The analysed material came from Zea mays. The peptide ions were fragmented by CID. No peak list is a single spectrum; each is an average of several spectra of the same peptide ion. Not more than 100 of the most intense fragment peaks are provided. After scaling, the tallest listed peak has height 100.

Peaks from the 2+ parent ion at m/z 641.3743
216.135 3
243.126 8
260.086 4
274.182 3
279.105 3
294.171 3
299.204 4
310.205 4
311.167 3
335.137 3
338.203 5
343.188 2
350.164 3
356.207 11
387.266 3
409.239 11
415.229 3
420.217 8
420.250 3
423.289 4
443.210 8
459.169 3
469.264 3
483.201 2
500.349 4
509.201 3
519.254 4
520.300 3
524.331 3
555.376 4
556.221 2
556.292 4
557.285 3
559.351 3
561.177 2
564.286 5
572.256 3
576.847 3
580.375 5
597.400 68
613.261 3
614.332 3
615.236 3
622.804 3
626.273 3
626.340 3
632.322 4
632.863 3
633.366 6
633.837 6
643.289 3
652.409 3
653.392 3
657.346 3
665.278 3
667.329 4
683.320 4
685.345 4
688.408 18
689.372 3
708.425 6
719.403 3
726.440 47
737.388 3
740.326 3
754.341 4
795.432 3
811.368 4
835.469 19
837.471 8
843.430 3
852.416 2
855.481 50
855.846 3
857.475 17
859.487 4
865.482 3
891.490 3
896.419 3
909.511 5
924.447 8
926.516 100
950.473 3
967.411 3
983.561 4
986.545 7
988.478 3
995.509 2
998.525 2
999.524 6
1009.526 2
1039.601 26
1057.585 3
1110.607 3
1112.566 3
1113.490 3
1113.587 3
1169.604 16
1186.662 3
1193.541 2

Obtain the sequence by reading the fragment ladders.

The precursor at m/z 641.3743 with charge 2+ has a neutral mass of 1280.734 Da.

y ladder (C-terminus first), start = water + proton (19.018):
y2 274.182: +255.164 = possibly R + V
y3 387.266: +113.084 = L/I
y4 500.349: +113.083 = L/I
y5 597.400: +97.051 = P
y6 726.440: +129.040 = E
y7 855.481: +129.041 = E
y8 926.516: +71.035 = A
y9 1039.601: +113.085 = L/I
Going from the last y ion to the whole peptide (MH+): 242.14 = possibly E + L/I, or K + N

These steps get as far as [gap 242.14]LAEEPLL[gap 255.164], leaving the gaps open. Any L could be I.

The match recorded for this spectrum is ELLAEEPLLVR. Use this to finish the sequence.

Gap 242.14 -> EL (242.127)
Gap 255.164 -> VR (255.170)
The peptide's calculated mass is 1280.734 Da.

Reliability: high
Annotation: 274.182 [y2], 299.204 [y5++], 338.203 [b3-H2O], 387.266 [y3], 409.239 [b4-H2O], 423.289 [int. PLLV], 443.210 [int. LAEE], 500.349 [y4], 520.300 [y9++], 556.292 [b5], 576.847 [y10++], 580.375 [y5-NH3], 597.400 [y5], 708.425 [y6-H2O], 726.440 [y6], 837.471 [y7-H2O], 855.481 [y7], 926.516 [y8], 1039.601 [y9]